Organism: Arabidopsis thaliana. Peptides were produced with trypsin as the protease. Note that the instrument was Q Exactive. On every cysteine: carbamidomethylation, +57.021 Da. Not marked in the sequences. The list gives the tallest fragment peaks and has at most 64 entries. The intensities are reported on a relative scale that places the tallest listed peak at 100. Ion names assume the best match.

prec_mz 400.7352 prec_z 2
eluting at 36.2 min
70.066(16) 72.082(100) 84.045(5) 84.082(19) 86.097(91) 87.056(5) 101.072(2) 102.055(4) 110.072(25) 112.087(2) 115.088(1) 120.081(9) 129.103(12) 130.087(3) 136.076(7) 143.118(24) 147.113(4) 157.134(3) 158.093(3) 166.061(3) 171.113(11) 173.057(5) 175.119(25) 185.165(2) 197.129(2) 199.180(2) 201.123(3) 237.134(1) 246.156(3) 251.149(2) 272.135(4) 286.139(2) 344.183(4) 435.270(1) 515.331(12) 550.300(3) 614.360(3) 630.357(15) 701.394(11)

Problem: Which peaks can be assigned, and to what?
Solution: 72.082 (imm V) | 86.097 (imm L/I) | 87.056 (imm N) | 112.087 (imm R-NH3) | 143.118 (a2) | 158.093 (y1-NH3) | 171.113 (b2) | 175.119 (y1) | 272.135 (y2-NH3) | 286.139 (b3) | 515.331 (y4) | 630.357 (y5) | 701.394 (y6)

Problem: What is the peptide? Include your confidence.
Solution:
- VADILNR (95%)

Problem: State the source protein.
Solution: Vacuolar protein-sorting-associated protein 33 homolog (VPS33, Q94KJ7), residues 201 to 207 (not unique: other genes encoding it, 2).

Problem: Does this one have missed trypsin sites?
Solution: Missed sites: 0.

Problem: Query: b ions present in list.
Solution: b2 and b3.